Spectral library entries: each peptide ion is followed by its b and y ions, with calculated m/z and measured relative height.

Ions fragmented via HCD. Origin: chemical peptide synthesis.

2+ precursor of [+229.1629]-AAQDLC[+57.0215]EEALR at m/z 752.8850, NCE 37
175.12 / 81 y1
288.20 / 7 y2
301.21 / 46 b1
359.24 / 35 y3
372.24 / 27 b2
488.28 / 23 y4
500.30 / 18 b3
615.33 / 100 b4
617.33 / 10 y5
728.41 / 42 b5
777.36 / 8 y6
888.44 / 20 b6
890.44 / 74 y7
1005.47 / 14 y8
1017.49 / 24 b7
1133.53 / 12 y9
1146.53 / 25 b8
1204.56 / 25 y10
1217.57 / 17 b9
1330.65 / 15 b10

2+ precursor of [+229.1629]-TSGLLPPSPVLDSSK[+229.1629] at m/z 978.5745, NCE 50
331.22 / 22 b1
376.28 / 10 y1
418.25 / 34 b2
463.31 / 6 y2
475.27 / 100 b3
550.34 / 17 y3
588.36 / 33 b4
665.37 / 6 y4
701.44 / 5 b5
778.45 / 5 y5
974.57 / 2 y7

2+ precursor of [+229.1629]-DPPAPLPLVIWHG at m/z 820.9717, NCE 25
213.10 / 9 y2
345.20 / 10 b1
399.18 / 6 y3
512.26 / 2 y4
516.31 / 1 y9^2+
610.34 / 2 b4
648.88 / 2 y12^2+
783.46 / 6 b12^2+
821.47 / 100 y7
1030.61 / 1 b8
1031.60 / 1 y9
1129.68 / 3 b9
1242.77 / 5 b10
1296.75 / 5 y12
1428.85 / 4 b11

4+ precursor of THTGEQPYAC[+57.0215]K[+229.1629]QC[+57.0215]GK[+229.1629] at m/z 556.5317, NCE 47
239.11 / 100 b2
263.62 / 4 b5^2+
327.65 / 6 b6^2+
340.16 / 23 b3
376.17 / 3 b7^2+
376.28 / 17 y1
397.18 / 11 b4
433.30 / 48 y2
526.23 / 38 b5
539.83 / 17 y5^2+
593.33 / 34 y3
619.84 / 23 y6^2+
654.28 / 54 b6
721.39 / 13 y4
736.89 / 7 y8^2+
785.42 / 4 y9^2+
849.45 / 3 y10^2+

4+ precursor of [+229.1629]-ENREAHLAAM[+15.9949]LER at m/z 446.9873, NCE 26
175.12 / 4 y1
282.64 / 2 y4^2+
304.16 / 4 y2
318.16 / 4 y5^2+
322.84 / 10 b6^3+
353.68 / 2 y6^2+
359.21 / 3 b1
360.53 / 14 b7^3+
379.70 / 1 b4^2+
384.21 / 18 b8^3+
407.89 / 10 b9^3+
410.22 / 4 y7^2+
415.22 / 4 b5^2+
417.25 / 12 y3
456.90 / 5 b10^3+
476.25 / 3 y12^3+
483.75 / 100 b6^2+
540.29 / 14 b7^2+
564.28 / 8 y4
575.81 / 11 b8^2+
611.33 / 9 b9^2+
635.32 / 17 y5
684.85 / 2 b10^2+
706.36 / 9 y6

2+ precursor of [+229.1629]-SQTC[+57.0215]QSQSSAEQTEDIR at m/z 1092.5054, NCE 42
175.12 / 32 y1
288.20 / 100 y2
317.20 / 19 b1
403.23 / 6 y3
445.26 / 16 b2
532.27 / 1 y4
546.31 / 9 b3
633.32 / 2 y5
706.34 / 9 b4
761.38 / 5 y6
834.40 / 10 b5
890.42 / 2 y7
921.43 / 7 b6
961.46 / 2 y8
1048.49 / 2 y9
1049.49 / 5 b7
1135.52 / 2 y10
1136.52 / 4 b8
1223.55 / 2 b9
1294.59 / 2 b10
1350.61 / 2 y12

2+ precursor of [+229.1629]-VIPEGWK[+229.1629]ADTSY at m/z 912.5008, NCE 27
329.24 / 36 b1
442.32 / 75 b2
634.89 / 12 b7^2+
668.42 / 7 b4
670.41 / 9 b8^2+
691.84 / 11 y10^2+
725.44 / 2 b5
727.92 / 86 b9^2+
748.39 / 7 y11^2+
778.45 / 14 b10^2+
821.96 / 99 b11^2+
1156.58 / 15 y8
1285.63 / 5 y9
1382.68 / 100 y10
1495.76 / 22 y11

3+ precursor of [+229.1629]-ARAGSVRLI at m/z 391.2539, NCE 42
132.10 / 45 y1
229.16 / 52 b2^2+
245.19 / 15 y2
250.68 / 13 y4^2+
293.19 / 16 b4^2+
301.21 / 70 b1
322.71 / 91 y6^2+
336.70 / 100 b5^2+
386.24 / 32 b6^2+
401.29 / 32 y3
500.36 / 22 y4
587.39 / 31 y5
644.41 / 60 y6
672.40 / 12 b5
715.45 / 36 y7
771.47 / 14 b6

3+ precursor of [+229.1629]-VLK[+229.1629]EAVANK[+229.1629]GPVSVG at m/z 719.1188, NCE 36
175.11 / 7 y2
262.14 / 5 y3
329.24 / 45 b1
400.29 / 24 b3^2+
442.32 / 18 b2
458.26 / 8 y5
464.82 / 78 b4^2+
500.33 / 100 b5^2+
515.28 / 7 y6
549.87 / 75 b6^2+
585.39 / 39 b7^2+
642.41 / 24 b8^2+
799.58 / 4 b3
821.04 / 18 b9^2+
849.55 / 12 b10^2+
857.52 / 7 y13^2+
872.54 / 11 y7
898.07 / 3 b11^2+
914.06 / 21 y14^2+
928.62 / 5 b4
947.61 / 7 b12^2+
986.58 / 13 y8
991.12 / 11 b13^2+
1057.62 / 18 y9
1098.73 / 7 b6
1156.69 / 8 y10
1169.77 / 4 b7
1227.73 / 7 y11
1283.81 / 4 b8
1356.77 / 3 y12

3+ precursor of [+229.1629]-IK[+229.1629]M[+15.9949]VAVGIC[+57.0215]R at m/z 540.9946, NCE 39
175.12 / 100 y1
335.15 / 8 y2
343.25 / 38 b1
350.76 / 46 b2^2+
424.28 / 15 b3^2+
473.81 / 15 b4^2+
505.26 / 31 y4
509.33 / 23 b5^2+
558.86 / 8 b6^2+
587.38 / 31 b7^2+
604.32 / 31 y5
675.36 / 38 y6
774.43 / 15 y7

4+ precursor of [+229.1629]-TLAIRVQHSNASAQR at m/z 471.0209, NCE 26
175.12 / 10 y1
187.61 / 2 y3^2+
231.13 / 3 y4^2+
266.65 / 4 y5^2+
303.18 / 9 y2
323.67 / 3 y6^2+
331.22 / 1 b1
367.18 / 14 y7^2+
374.21 / 26 y3
383.57 / 41 b8^3+
392.77 / 3 b5^2+
412.59 / 61 b9^3+
435.71 / 6 y8^2+
442.30 / 2 b6^2+
450.60 / 100 b10^3+
461.25 / 82 y4
474.28 / 71 b11^3+
503.29 / 12 b12^3+
506.33 / 67 b7^2+
515.34 / 5 b3
526.97 / 2 b13^3+
532.28 / 57 y5
549.28 / 2 y10^2+
569.65 / 3 b14^3+
574.86 / 84 b8^2+
618.37 / 10 b9^2+
646.33 / 36 y6
675.40 / 9 b10^2+
710.91 / 3 b11^2+
733.36 / 11 y7
754.43 / 1 b12^2+
789.95 / 1 b13^2+